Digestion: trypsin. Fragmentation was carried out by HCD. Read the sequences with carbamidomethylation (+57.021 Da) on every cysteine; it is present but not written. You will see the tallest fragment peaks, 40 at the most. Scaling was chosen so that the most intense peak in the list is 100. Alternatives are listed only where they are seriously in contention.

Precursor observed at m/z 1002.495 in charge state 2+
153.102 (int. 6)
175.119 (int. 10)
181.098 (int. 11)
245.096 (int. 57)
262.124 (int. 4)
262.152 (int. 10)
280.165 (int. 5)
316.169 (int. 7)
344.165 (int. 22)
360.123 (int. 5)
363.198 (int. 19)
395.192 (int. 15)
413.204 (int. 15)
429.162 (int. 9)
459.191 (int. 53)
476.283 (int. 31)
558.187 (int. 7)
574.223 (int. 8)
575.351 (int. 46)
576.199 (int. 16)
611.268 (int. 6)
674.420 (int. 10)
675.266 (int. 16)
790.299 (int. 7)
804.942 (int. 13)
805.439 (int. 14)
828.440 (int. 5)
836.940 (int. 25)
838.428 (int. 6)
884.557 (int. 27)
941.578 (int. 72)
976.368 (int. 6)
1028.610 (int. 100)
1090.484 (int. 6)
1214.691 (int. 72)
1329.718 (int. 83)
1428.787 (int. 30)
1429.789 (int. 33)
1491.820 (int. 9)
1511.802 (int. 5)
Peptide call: DTDPM(ox)VDWSGPLVVLTSR (0.99)
Modifications: oxidation on M5; Calculated mass: 2002.9670 Da; Share of listed intensity explained: 89%; Cleavages seen: 14 of 17; Taxon: Bdellovibrio bacteriovorus; Order not shown by the fragments: D1-D3, P11-L12
What each peak is:
153.102 (int. 6) n/a
175.119 (int. 10) y1
181.098 (int. 11) n/a
245.096 (int. 57) internal PM(ox)
262.124 (int. 4) n/a
262.152 (int. 10) y2
280.165 (int. 5) n/a
316.169 (int. 7) n/a
344.165 (int. 22) internal PM(ox)V
360.123 (int. 5) internal DPM(ox)
363.198 (int. 19) y3
395.192 (int. 15) n/a
413.204 (int. 15) n/a
429.162 (int. 9) b4
459.191 (int. 53) internal DPM(ox)V
476.283 (int. 31) y4
558.187 (int. 7) b5-H2O
574.223 (int. 8) n/a
575.351 (int. 46) y5
576.199 (int. 16) b5
611.268 (int. 6) b6-CH4SO
674.420 (int. 10) y6
675.266 (int. 16) b6
790.299 (int. 7) b7
804.942 (int. 13) y15-CH4SO^2+
805.439 (int. 14) y15-CH4SO^2+ iso1
828.440 (int. 5) n/a
836.940 (int. 25) y15^2+
838.428 (int. 6) n/a
884.557 (int. 27) y8
941.578 (int. 72) y9
976.368 (int. 6) b8
1028.610 (int. 100) y10
1090.484 (int. 6) n/a
1214.691 (int. 72) y11
1329.718 (int. 83) y12
1428.787 (int. 30) y13
1429.789 (int. 33) y13 iso1
1491.820 (int. 9) n/a
1511.802 (int. 5) n/a